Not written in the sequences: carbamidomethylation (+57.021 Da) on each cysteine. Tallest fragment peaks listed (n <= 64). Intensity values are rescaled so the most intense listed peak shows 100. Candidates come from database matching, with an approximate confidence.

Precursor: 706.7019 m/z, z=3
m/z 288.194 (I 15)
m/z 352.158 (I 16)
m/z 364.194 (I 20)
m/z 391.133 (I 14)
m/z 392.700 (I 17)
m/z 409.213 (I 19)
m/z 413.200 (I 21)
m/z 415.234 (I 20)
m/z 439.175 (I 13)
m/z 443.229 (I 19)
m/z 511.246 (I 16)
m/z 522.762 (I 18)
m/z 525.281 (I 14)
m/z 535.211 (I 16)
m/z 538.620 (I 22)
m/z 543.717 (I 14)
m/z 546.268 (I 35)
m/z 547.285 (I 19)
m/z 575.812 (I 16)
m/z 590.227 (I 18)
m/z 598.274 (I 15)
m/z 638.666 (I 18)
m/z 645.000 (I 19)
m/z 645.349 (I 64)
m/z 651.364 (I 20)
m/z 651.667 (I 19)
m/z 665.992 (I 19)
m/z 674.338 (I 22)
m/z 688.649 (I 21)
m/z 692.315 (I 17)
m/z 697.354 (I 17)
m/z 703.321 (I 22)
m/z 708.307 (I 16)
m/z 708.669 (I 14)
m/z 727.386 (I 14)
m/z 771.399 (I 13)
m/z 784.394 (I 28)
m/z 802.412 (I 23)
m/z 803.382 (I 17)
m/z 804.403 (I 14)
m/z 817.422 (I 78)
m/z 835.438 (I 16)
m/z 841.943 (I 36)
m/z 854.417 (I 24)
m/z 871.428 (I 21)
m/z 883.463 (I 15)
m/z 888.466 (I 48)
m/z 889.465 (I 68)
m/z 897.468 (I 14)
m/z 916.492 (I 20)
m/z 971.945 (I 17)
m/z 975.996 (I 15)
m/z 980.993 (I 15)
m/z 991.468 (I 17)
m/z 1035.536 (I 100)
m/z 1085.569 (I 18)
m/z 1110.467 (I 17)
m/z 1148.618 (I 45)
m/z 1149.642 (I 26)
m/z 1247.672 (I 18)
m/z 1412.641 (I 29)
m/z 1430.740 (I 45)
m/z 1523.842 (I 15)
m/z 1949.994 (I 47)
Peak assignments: 409.213 is y3 +AYR, 546.268 is y4 +H, 645.349 is y5 +V, 817.422 is y7 +TA, 888.466 is y8 +A, 1035.536 is y9 +F, 1148.618 is y10 +L, 1247.672 is y11 +V, 1949.994 is y19, 697.354 is b8, 784.394 is b9 +S, 871.428 is b10 +S
Best candidate: PAPATTGTSSVLFATAVHAYR
Confidence in the match: 99%
Not ruled out: none in contention
Chemical formula: C95H148N26O29 | Theoretical neutral mass: 2117.0906 Da | Matched intensity: 34% | Bond coverage: 11 of 20 | Species: Mus musculus | Residues the ladder does not order: P1-A2, P3-T8, T15-A16, A19-R21

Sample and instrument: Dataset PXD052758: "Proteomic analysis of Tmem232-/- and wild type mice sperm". The sample analysed here came from Mus musculus. Sample conditions: material: sperm from caudal epididymis; time: 8 weeks old; multiplexed genotypes: Tmem232 knockout and wild type. Proteolytic enzyme: trypsin. Data acquired on timsTOF Pro. Peaks come from MaxQuant's processed lists, in which most multiply charged fragments are given as 1+.